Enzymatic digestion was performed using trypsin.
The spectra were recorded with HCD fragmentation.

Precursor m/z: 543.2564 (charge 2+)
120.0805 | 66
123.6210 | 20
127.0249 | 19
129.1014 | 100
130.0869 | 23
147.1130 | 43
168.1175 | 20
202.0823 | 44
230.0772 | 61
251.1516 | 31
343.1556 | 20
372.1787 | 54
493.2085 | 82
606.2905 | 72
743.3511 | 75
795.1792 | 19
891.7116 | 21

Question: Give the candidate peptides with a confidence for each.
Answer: NDIHIC[Carbamidomethyl]GEK, 99%

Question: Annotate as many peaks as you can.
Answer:
m/z 147.1130: y1
m/z 493.2085: y4
m/z 606.2905: y5
m/z 743.3511: y6
m/z 372.1787: y6 2+
m/z 230.0772: b2
m/z 129.1014: y1-H2O
m/z 130.0869: y1-NH3
m/z 202.0823: a2
m/z 251.1516: internal IH

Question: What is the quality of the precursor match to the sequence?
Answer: Theory gives m/z 543.2558; the error is then +1.0 ppm.

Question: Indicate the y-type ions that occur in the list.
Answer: y1, y4, y5 and y6.

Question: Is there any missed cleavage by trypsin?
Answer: Count: 0.